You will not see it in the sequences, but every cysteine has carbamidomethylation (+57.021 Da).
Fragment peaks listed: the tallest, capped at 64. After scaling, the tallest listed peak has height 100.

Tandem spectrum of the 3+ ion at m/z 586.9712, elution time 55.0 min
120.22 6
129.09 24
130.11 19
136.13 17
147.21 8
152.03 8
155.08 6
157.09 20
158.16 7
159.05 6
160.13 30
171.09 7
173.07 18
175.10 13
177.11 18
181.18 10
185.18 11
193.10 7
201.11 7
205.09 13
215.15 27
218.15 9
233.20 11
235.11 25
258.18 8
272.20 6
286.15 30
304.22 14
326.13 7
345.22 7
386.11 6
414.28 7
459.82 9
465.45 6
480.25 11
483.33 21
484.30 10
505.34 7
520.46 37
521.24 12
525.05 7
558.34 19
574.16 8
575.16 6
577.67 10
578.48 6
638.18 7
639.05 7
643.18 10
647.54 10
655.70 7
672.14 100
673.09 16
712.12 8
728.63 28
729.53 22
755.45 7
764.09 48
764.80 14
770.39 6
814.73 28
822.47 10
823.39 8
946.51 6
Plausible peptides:
* MTAIGMDTVLSRPPNR, 99%
Molecular formula: C73H127N23O23S2; Calculated monoisotopic mass: 1757.8917 Da; Error: +0.1 ppm; Explained intensity: 45%; Bond coverage: 8 of 15
Peak assignments:
y(1)	175.10
y(4)	483.33
y(9) 2+	520.46
y(11) 2+	643.18
y(12) 2+	672.14
y(13) 2+	728.63
y(14) 2+	764.09
y(15) 2+	814.73
b(2)	233.20
b(3)	304.22
y(1)-H2O	157.09
y(2)-NH3	272.20
y(7)-NH3	822.47
b(2)-H2O	215.15
b(3)-H2O	286.15
a(2)	205.09

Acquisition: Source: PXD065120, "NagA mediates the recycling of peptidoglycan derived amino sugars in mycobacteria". Derived from Mycolicibacterium smegmatis. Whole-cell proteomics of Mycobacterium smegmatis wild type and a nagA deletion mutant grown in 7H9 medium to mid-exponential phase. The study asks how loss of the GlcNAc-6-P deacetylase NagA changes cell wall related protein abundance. Recorded for this sample: material: whole cells; medium: Middlebrook 7H9; time: mid-exponential phase (OD600 0.8); genotype: wild type. The proteins underwent trypsin digestion. MS instrument: Orbitrap Fusion. Fragments were measured at unit resolution, so match them within 0.5 m/z.